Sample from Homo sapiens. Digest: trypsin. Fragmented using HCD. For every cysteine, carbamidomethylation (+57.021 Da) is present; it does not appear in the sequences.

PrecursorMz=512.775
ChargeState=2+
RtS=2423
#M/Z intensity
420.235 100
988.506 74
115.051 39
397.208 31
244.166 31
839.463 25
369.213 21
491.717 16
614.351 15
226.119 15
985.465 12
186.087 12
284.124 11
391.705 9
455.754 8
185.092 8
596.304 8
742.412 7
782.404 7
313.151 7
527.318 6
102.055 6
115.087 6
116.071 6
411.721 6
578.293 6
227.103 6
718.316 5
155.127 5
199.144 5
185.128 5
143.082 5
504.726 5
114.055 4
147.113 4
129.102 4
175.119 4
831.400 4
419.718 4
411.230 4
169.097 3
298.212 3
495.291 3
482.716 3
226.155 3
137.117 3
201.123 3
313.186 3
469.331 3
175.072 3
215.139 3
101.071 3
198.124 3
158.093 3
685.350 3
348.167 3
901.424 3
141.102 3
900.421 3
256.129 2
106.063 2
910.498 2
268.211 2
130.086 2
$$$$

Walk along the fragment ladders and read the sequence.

The precursor, m/z 512.775 with charge state 2+, has neutral mass 1023.535 Da.

y series (read from the C-terminus; start 19.018, water plus a proton):
y1 147.113: +128.095 = K
y2 244.166: +97.053 = P
y 527.318: +283.152 = a gap that may be P + W (this step gives no order)
y 614.351: +87.033 = S
y 742.412: +128.061 = Q
y 839.463: +97.051 = P
y 910.498: +71.035 = A
Going from the last y ion to the whole peptide (MH+): 114.04 = a gap consistent with N, or G + G

b series (read from the N-terminus; start 1.007, a proton):
b 115.051: +114.044 = a gap consistent with N, or G + G
b 186.087: +71.036 = A

Together the steps give [114.044 Da]APQS[283.152 Da]PK, with each open stretch written as its mass.

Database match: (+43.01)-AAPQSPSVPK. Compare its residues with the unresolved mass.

The gap of 114.044 is (+43.01)-A, calculated 114.043.
The gap of 283.152 is PSV, calculated 283.153.
Peptide mass: 1023.535 Da (calculated).

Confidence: confident, 99%
What each peak is: y1 at 147.113, y2 at 244.166, y5 at 527.318, y6 at 614.351, y7 at 742.412, y8 at 839.463, y8++ at 420.235, y9 at 910.498, y9++ at 455.754, b1 at 115.051, b2 at 186.087, y1-H2O at 129.102, y1-NH3 at 130.086, y2-H2O at 226.155, y8-H2O++ at 411.230, y8-NH3++ at 411.721, a2 at 158.093, int(AP-CO) at 141.102, int(AP) at 169.097, int(SP) at 185.092, int(PQ-CO) at 198.124, int(PQ) at 226.119, int(PQS) at 313.151, int(PQSPSV) at 596.304, imm. Q at 101.071